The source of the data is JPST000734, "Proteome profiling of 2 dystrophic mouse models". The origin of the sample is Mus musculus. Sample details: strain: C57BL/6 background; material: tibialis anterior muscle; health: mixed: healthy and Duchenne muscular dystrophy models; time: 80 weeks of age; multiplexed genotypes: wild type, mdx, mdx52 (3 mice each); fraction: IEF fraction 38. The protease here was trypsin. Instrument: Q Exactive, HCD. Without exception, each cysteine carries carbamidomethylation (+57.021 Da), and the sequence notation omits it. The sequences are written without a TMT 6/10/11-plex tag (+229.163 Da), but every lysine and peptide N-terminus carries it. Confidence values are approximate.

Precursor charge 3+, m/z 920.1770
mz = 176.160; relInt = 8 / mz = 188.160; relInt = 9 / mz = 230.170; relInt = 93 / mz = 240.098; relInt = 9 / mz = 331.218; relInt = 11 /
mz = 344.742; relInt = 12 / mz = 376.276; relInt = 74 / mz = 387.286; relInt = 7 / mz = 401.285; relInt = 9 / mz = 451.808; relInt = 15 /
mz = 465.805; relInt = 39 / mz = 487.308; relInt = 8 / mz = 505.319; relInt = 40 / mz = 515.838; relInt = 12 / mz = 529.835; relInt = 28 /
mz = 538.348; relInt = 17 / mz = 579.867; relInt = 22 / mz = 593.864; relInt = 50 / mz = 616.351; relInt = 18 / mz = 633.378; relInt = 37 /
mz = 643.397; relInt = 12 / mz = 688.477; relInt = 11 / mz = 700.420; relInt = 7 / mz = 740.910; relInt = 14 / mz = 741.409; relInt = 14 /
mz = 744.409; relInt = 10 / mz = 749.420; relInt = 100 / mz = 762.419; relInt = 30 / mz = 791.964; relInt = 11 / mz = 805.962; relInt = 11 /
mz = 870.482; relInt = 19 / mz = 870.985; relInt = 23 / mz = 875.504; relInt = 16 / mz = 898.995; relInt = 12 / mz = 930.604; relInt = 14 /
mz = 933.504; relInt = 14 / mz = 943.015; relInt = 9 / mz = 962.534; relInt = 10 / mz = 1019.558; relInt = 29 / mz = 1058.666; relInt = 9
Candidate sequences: {"TKLEQQVDD[Dehydrated]LEGSLEQEK": "45%", "TKLEQQVD[Dehydrated]DLEGSLEQEK": "45%"}
The fragments leave the site open.
Fragment assignments (first sequence): y1 = 376.276, y2 = 505.319, y3 = 633.378, y4 = 762.419, y5 = 875.504, y6 = 962.534, y7 = 1019.558, b1 = 331.218, b2 = 688.477, b2^2 = 344.742, b3^2 = 401.285, b4 = 930.604, b4^2 = 465.805, b5 = 1058.666, b5^2 = 529.835, b6^2 = 593.864, b7^2 = 643.397, b9^2 = 749.420, b10^2 = 805.962, b11^2 = 870.482, b12^2 = 898.995, y2-18 = 487.308, y3-17 = 616.351, y4-18 = 744.409, b9-17^2 = 740.910, b13-18^2 = 933.504, tag ion = 230.170, b9-17^2 M+1 = 741.409, b11^2 M+1 = 870.985